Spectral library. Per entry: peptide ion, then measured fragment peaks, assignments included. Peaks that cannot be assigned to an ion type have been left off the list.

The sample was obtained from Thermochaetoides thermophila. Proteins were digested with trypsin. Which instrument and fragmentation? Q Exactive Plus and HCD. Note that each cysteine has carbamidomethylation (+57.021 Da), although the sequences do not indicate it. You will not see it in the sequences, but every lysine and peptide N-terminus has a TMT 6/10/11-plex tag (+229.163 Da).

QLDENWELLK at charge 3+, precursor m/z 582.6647
mz 102.055 intens 2 "imm E"
mz 159.091 intens 63 "imm W"
mz 230.169 intens 11 "cleaved tag"
mz 245.182 intens 1 "y(2)²⁺"
mz 316.128 intens 3 "internal WE"
mz 330.233 intens 2 "a(1)"
mz 358.228 intens 8 "b(1)"
mz 376.274 intens 70 "y(1)"
mz 443.318 intens 1 "a(2)"
mz 471.311 intens 10 "b(2)"
mz 489.358 intens 78 "y(2)"
mz 576.989 intens 4 "prec-NH3³⁺"
mz 586.338 intens 28 "b(3)"
mz 602.442 intens 67 "y(3)"
mz 687.385 intens 3 "a(4)"
mz 713.474 intens 7 "y(4)-H2O"
mz 715.381 intens 27 "b(4)"
mz 731.485 intens 27 "y(4)"
mz 801.428 intens 10 "a(5)"
mz 811.416 intens 2 "b(5)-H2O"
mz 812.399 intens 2 "b(5)-NH3"
mz 829.424 intens 100 "b(5)"
mz 917.563 intens 3 "y(5)"
mz 987.503 intens 8 "a(6)"
mz 1015.494 intens 23 "b(6)"
mz 1116.552 intens 2 "a(7)"
mz 1127.517 intens 5 "b(7)-NH3"
mz 1144.545 intens 18 "b(7)"
mz 1257.631 intens 2 "b(8)"
Confidence in the match: 99%